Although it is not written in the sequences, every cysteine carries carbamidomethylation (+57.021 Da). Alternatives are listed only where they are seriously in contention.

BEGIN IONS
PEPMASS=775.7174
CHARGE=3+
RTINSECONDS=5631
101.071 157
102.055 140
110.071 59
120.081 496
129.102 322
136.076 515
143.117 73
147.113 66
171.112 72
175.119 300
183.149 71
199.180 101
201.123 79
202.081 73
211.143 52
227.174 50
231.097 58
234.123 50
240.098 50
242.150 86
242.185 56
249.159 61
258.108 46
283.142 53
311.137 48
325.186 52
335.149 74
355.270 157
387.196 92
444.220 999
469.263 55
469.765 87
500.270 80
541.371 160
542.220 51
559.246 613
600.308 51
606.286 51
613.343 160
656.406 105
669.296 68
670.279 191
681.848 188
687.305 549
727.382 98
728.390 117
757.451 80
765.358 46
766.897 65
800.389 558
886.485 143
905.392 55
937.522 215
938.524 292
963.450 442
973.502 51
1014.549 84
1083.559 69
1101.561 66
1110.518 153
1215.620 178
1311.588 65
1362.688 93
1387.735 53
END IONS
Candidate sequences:
#1 KLISVDTEQSNFYLQN[Deamidated]GPDR	99%
Modifications: deamidation on N16
Cleavages seen: 14 of 19
Species: Mus musculus
Assigned peaks:
ion	m/z
imm. Q	101.071
imm. E	102.055
imm. F	120.081
imm. Y	136.076
y(1)	175.119
internal LI-CO	199.180
internal IS	201.123
internal SN	202.081
internal LI	227.174
internal TE	231.097
internal EQ-H2O	240.098
internal LQ	242.150
b(2)	242.185
internal EQ	258.108
internal FY-CO	283.142
internal FY	311.137
y(6)-H2O²⁺	335.149
b(3)	355.270
y(3)	387.196
y(4)	444.220
b(5)	541.371
y(5)-NH3	542.220
y(5)	559.246
y(6)-H2O	669.296
y(6)-NH3	670.279
b(12)²⁺	681.848
y(6)	687.305
b(7)	757.451
y(7)	800.389
b(8)	886.485
y(8)	963.450
b(9)	1014.549
b(10)-H2O	1083.559
y(9)	1110.518
b(11)	1215.620
y(11)	1311.588
b(12)	1362.688

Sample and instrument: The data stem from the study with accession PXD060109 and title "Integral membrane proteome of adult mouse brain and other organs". The material is from Mus musculus. Sample details: genotype: wild type; material: spleen; extract: integral membrane fraction (carbonate-extracted); time: adult. Digestion protease: trypsin.